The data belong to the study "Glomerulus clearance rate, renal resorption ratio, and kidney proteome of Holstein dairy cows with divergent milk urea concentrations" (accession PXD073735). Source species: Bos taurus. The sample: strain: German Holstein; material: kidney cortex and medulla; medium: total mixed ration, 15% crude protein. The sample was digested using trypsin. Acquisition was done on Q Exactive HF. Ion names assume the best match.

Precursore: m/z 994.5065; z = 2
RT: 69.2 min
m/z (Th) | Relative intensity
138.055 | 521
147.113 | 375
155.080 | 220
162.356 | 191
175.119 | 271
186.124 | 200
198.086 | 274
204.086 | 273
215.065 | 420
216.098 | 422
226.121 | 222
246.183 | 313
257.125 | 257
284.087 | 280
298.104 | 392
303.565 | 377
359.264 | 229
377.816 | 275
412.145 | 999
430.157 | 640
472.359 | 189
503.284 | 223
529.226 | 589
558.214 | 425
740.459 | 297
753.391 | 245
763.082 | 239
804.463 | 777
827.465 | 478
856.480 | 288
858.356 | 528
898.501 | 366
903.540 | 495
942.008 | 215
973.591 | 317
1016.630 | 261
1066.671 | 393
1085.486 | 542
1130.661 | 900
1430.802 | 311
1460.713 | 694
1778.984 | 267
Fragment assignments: y1 +K (147.113), y2 +V (246.183), y3 +L (359.264), y7 (804.463), y8 +V (903.540), y9 +L (1016.630), y10 +N (1130.661), y13 +SNV (1430.802), b2 +(+27.99)-DA (215.065), b4 +SQ (430.157), b5 +Q (558.214), b8 +SNV (858.356), b10 +NL (1085.486), b3-H2O (284.087), b4-H2O (412.145), int(SQ-H2O) (198.086), int(SQ) (216.098), int(QQ) (257.125)
Sequence: (+27.99)-DASQQSNVNLVNAM(+15.99)LLVK
Confidence: high
Competing matches: none
Modified residues: formylation on the N-terminus and oxidation on M14; Molecular formula: C83H142N24O30S; Monoisotopic mass: 1987.0044 Da; Precursor error: -3.0 ppm; Share of listed intensity explained: 52%; Bonds covered: 10 of 17; Protein's organism: Bos taurus